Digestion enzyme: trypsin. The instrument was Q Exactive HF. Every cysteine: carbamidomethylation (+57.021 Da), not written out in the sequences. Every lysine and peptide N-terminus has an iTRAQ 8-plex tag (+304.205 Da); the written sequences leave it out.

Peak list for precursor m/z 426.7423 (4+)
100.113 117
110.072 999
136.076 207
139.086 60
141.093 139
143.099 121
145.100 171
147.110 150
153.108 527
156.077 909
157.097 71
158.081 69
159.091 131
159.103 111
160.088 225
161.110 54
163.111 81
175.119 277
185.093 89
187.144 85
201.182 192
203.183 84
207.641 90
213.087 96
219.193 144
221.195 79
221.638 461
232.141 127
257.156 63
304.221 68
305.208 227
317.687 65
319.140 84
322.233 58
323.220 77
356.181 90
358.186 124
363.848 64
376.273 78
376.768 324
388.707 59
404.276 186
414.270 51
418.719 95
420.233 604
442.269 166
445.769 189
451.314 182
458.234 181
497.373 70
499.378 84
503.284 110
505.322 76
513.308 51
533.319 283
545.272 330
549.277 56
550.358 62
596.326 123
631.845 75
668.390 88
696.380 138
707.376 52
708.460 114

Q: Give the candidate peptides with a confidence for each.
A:
* HAWDKPEGR, probability 99%

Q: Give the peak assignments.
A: 110.072 imm(H), 159.091 imm(W), 175.119 y1, 221.638 b1²⁺, 232.141 y2, 257.156 b2²⁺, 414.270 a1, 442.269 b1, 445.769 y5²⁺, 458.234 y4, 503.284 y6²⁺, 513.308 b2, 596.326 y7²⁺, 631.845 y8²⁺

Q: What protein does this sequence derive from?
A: Rab3 GTPase-activating protein catalytic subunit (C7M84_006833, A0A3R7M842), residues 597 to 605.

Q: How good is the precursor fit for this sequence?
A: The calculated value is m/z 426.7414, and the resulting error is +2.1 ppm.

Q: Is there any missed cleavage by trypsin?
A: It has none.